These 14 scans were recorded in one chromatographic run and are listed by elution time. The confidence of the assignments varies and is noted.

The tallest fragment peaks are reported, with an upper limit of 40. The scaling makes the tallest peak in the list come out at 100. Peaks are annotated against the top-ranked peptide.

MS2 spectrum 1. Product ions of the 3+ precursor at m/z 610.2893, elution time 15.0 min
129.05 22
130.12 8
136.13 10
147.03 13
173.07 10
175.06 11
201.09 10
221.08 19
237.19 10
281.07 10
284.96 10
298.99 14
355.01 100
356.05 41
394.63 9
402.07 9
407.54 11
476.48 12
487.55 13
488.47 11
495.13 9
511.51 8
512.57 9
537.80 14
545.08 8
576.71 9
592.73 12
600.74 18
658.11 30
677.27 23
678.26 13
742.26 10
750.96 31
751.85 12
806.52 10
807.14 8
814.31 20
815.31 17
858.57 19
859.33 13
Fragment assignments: 175.06 y1 | 677.27 y6 | 814.31 y7 | 407.54 y7(2+) | 476.48 y8(2+) | 511.51 y9(2+) | 658.11 y11(2+) | 750.96 y12(2+) | 858.57 y14(2+) | 201.09 b2 | 807.14 b6 | 402.07 y3-H2O | 173.07 a2 | 576.71 b9(2+) or y10(2+) | 136.13 Imm-Y
Sequence: LSQWYEAHHGSLNMR - favoured; LSQWYEAHHAGLNM(+15.99)R - outside chance

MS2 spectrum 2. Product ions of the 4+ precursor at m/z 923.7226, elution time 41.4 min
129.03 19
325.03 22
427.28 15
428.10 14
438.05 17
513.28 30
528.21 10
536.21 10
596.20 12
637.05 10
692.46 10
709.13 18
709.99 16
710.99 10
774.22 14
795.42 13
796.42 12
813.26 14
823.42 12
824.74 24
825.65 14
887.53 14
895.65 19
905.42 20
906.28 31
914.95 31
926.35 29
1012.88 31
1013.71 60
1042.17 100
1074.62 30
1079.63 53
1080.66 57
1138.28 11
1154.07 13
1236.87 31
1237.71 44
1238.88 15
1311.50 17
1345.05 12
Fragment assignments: 513.28 y5 | 926.35 y9 | 795.42 y15(2+) | 1236.87 y23(2+) | 1012.88 y28(3+) | 1042.17 y29(3+) | 823.42 b9-H2O | 1074.62 b11-NH3 | 427.28 a5 | 325.03 b4-NH3 or y3-H2O | 1079.63 y30(3+) or b31(3+)
Sequence: LGNGLLSGEYSKPALEKDNDTAPEHKGLQDGIAPR selected as M+1 - uncertain; LGN(+0.98)GLLSGEYSKPALEKDNDTAPEHKGLQDGIAPR - outside chance; LGNGLLSGEYSKPALEKDN(+0.98)DTAPEHKGLQDGIAPR - outside chance

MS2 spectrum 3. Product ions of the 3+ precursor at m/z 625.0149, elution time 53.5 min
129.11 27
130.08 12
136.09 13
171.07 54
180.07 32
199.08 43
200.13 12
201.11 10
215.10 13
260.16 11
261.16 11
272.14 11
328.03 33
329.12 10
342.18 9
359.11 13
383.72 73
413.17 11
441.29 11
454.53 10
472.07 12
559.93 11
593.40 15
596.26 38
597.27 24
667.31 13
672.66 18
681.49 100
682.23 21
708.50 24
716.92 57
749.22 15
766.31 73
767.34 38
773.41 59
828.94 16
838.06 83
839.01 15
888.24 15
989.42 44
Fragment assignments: 272.14 y2 | 766.31 y6 | 383.72 y6(2+) | 681.49 y12(2+) | 454.53 y12(3+) | 716.92 y13(2+) | 773.41 y14(2+) | 838.06 y15(2+) | 199.08 b2 | 328.03 b3 | 667.31 b13(2+) | 749.22 y6-NH3 | 828.94 y15-H2O(2+) | 171.07 a2 | 413.17 a4 | 441.29 b4 or y7(2+) | 767.34 y6 13C
Sequence: VVEIAPAAQLDPQLRD(-18.01)R - probable

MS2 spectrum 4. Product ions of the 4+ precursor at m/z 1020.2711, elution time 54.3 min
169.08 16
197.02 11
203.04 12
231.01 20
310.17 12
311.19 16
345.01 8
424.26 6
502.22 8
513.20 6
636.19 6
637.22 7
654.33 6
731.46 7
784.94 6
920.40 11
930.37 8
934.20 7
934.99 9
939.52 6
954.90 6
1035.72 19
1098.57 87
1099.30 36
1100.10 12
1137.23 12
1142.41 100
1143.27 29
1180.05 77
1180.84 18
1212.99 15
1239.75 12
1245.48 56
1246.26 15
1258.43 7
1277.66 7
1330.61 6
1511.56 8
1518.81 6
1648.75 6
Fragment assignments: 502.22 y4 | 920.40 y19(2+) | 934.99 y28(3+) | 1035.72 y31(3+) | 1098.57 y33(3+) | 1142.41 y34(3+) | 1180.05 y35(3+) | 1212.99 y36(3+) | 231.01 b2 | 345.01 b3 | 654.33 b6 | 424.26 b4-H2O | 636.19 b6-H2O | 637.22 b6-NH3 | 203.04 a2 | 513.20 a5
Sequence: TENPVLMGMSSQNGQLRGPLKPSAGPGGGGTQTQQINQLK selected as M+1 - outside chance

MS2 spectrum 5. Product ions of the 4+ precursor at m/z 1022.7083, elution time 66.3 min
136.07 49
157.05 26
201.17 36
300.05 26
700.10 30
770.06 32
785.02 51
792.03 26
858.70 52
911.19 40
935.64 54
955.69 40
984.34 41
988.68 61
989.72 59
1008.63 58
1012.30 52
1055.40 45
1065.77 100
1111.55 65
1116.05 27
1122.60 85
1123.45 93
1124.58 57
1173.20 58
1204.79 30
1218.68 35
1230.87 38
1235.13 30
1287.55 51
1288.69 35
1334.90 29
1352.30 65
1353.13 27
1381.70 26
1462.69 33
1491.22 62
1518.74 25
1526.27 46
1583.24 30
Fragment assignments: 785.02 y15(2+) | 858.70 y16(2+) | 1008.63 y19(2+) | 1123.45 y21(2+) | 1173.20 y22(2+) | 1230.87 y23(2+) | 1352.30 y25(2+) | 1462.69 y27(2+) | 1491.22 y28(2+) | 1583.24 y30(2+) | 1122.60 b22(2+) | 157.05 y1-H2O | 300.05 b3-NH3 | 1065.77 b21(2+) or y20(2+) | 136.07 Imm-Y
Sequence: SNDGSYSLVLAGGYEDDVDN(+0.98)GNEFTYTGSGGRDLSGNKR - favoured

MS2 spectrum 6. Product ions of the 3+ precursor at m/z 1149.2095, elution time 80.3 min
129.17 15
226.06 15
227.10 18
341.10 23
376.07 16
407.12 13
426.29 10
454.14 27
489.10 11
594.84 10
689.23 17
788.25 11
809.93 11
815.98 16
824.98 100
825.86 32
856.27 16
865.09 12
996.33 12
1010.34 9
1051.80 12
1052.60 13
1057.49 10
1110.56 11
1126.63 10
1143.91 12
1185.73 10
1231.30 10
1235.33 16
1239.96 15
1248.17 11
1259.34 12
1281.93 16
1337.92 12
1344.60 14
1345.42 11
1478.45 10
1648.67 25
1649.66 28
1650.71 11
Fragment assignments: 454.14 y8(2+) | 1648.67 y15 | 824.98 y15(2+) | 1051.80 y19(2+) | 376.07 b3 | 489.10 b4 | 689.23 b6 | 788.25 b7 | 1231.30 b11 | 1344.60 b12 | 996.33 b18(2+) | 129.17 y1-H2O | 815.98 y15-H2O(2+) | 1345.42 b12 13C
Sequence: SHC(+47.98)IAEVEKDAIPENLPPLTADFAEDKDVCK - uncertain

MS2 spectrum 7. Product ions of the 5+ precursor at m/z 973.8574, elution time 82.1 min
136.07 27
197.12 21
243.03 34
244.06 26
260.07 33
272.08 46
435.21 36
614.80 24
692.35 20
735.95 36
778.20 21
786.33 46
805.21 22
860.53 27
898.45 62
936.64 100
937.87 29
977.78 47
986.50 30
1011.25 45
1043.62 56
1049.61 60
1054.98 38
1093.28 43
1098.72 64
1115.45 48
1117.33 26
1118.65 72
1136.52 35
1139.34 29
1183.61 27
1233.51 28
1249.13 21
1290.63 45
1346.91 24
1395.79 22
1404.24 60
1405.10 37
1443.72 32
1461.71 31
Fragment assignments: 692.35 y10(2+) | 735.95 y11(2+) | 1118.65 y17(2+) | 1233.51 y19(2+) | 1290.63 y20(2+) | 1346.91 y21(2+) | 898.45 y21(3+) | 260.07 b2 | 986.50 b8 | 1115.45 b9 | 614.80 b10(2+) | 1443.72 b12 | 786.33 b13(2+) | 1395.79 y22-H2O(2+) | 136.07 Imm-Y
Sequence: MQQCLRPEELTNQMNQIDLNTQ(+0.98)HEQLEESYQQLVEEYRR - outside chance; MQQCLRPEELTNQMNQIDLN(+0.98)TQHEQLEESYQQLVEEYRR - outside chance; MQQCLRPEELTNQMN(+0.98)QIDLNTQHEQLEESYQQLVEEYRR - outside chance; MQQCLRPEELTNQMNQ(+0.98)IDLNTQHEQLEESYQQLVEEYRR - outside chance

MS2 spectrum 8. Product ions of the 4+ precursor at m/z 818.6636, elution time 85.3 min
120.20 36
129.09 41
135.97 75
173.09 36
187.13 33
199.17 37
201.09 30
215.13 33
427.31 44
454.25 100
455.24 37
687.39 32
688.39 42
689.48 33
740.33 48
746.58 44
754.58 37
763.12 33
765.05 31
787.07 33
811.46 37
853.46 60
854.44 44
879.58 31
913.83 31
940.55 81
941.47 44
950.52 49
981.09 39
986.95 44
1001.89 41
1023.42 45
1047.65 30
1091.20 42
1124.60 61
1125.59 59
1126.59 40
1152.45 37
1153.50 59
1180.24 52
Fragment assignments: 454.25 y4 | 688.39 y6 | 1023.42 y9 | 1152.45 y10 | 913.83 y16(2+) | 853.46 b7 | 427.31 b7(2+) | 1124.60 b19(2+) | 129.09 y1-H2O | 199.17 a2 | 1153.50 y20(2+) or b20(2+) | 120.20 Imm-F | 135.97 Imm-Y | 455.24 y4 13C
Sequence: ILRQVENIDDFTADDFLIEGYDPHPPIK selected as M+1 - probable

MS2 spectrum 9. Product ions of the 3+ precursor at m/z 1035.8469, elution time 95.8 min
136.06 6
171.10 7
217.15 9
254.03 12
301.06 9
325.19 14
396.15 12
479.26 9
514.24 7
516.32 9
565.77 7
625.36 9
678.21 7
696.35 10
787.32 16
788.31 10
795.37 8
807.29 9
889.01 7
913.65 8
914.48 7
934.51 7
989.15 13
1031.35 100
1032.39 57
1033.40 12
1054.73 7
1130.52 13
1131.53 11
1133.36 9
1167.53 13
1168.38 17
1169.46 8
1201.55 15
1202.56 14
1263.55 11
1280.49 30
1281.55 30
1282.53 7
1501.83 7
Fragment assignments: 787.32 y6 | 934.51 y7 | 1031.35 y8 | 516.32 y8(2+) | 1130.52 y9 | 565.77 y9(2+) | 1201.55 y10 | 1501.83 y13 | 913.65 y17(2+) | 807.29 b7 | 1167.53 b10 | 1280.49 b11 | 889.01 b17(2+) | 514.24 b5-NH3 | 1263.55 b11-NH3 | 217.15 a2 | 136.06 Imm-Y | 788.31 y6 13C | 1032.39 y8 13C | 1131.53 y9 13C | 1202.56 y10 13C | 1281.55 b11 13C
Sequence: FPGDNYITQMIPVGAATQAVPFPSHYQR - probable

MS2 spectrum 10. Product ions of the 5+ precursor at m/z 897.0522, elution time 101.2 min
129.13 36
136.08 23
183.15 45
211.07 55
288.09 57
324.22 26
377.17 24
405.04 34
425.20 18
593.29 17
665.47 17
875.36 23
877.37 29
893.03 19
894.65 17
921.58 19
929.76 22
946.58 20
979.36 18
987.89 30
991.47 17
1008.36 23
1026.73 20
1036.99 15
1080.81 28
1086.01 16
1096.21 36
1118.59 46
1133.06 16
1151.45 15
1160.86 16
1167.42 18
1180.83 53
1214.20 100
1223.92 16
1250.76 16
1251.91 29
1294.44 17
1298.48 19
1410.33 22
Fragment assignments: 1008.36 y9 | 979.36 y16(2+) | 1096.21 y18(2+) | 1298.48 y21(2+) | 987.89 y24(3+) | 1080.81 y26(3+) | 1118.59 y27(3+) | 1214.20 y30(3+) | 1251.91 y31(3+) | 405.04 b4 | 129.13 y1-H2O | 877.37 y8-H2O | 991.47 y9-NH3 | 288.09 b3-H2O | 377.17 a4 | 136.08 Imm-Y
Sequence: GTFVIPLLTSVLYDQTHFEKPHEFYPQHFLDSEGNFVK selected as M+1 - probable

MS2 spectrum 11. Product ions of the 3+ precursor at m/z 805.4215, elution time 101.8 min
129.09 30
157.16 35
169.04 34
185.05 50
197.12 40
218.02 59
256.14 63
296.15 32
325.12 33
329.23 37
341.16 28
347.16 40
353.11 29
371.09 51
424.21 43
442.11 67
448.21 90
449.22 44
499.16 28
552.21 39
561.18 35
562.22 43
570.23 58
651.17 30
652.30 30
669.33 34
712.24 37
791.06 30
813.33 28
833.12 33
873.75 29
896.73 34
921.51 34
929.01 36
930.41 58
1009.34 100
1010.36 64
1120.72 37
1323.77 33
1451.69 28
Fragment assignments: 218.02 y2 | 347.16 y3 | 448.21 y4 | 561.18 y5 | 712.24 y6 | 1009.34 y9 | 873.75 y17(2+) | 185.05 b2 | 256.14 b3 | 442.11 b5 | 570.23 b7 | 669.33 b8 | 424.21 b5-H2O | 552.21 b7-H2O | 651.17 b8-H2O | 157.16 a2 | 1010.36 y9 13C
Sequence: AIAVSAGVPVVPGTDAPISC(+47.98)LTEAK - uncertain

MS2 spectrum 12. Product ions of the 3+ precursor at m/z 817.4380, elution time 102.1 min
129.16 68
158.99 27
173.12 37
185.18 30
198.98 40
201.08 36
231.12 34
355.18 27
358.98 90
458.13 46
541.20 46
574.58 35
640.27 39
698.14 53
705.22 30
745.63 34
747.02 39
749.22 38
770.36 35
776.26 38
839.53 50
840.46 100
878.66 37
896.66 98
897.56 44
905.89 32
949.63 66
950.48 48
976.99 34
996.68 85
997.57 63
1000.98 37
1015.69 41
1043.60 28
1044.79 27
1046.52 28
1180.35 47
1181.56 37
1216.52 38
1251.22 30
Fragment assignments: 1043.60 y10 | 1180.35 y11 | 698.14 y13(2+) | 776.26 y15(2+) | 840.46 y17(2+) | 896.66 y18(2+) | 996.68 y20(2+) | 1046.52 y21(2+) | 231.12 b2 | 358.98 b3 | 458.13 b4 | 541.20 y16(3+) or b5-H2O
Sequence: DDQVTVIGAGVTLHEALAAAEQLK selected as M+1 - probable

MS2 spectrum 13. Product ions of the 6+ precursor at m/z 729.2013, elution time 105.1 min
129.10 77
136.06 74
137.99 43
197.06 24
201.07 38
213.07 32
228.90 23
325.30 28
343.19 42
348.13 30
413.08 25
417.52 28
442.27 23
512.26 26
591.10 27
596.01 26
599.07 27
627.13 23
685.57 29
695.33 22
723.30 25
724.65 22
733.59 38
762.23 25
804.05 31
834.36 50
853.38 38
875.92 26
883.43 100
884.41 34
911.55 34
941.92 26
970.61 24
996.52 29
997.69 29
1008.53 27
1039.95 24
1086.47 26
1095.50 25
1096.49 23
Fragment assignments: 883.43 y7 | 442.27 y7(2+) | 996.52 y8 | 1095.50 y9 | 348.13 b3 | 733.59 b12(2+) | 834.36 b14(2+) | 129.10 y1-H2O | 201.07 b2-H2O | 136.06 Imm-Y | 884.41 y7 13C
Sequence: AM(+15.99)EVDERPTEQYSDIGGLDKQIQELVEAIVLPMNHKEK selected as M+1 - uncertain

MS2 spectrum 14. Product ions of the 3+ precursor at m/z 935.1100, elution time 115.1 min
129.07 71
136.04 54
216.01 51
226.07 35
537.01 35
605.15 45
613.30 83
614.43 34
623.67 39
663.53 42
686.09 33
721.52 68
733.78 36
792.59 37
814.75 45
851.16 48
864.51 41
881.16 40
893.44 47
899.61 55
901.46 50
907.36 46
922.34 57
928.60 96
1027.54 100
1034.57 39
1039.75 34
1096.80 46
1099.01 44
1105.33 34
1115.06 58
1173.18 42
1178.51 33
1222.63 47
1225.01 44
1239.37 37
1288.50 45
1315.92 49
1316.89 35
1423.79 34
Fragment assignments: none
Sequence: unknown

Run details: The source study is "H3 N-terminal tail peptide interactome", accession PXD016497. The biological material was derived from Xenopus laevis. Conditions of this sample: material: egg extract; extract: biotinylated H3.3 N-terminal tail peptide pull-down, streptavidin beads. The protease used was trypsin. Spectra from Orbitrap Fusion, fragmentation method HCD. MS2 resolution: low (0.5 m/z tolerance).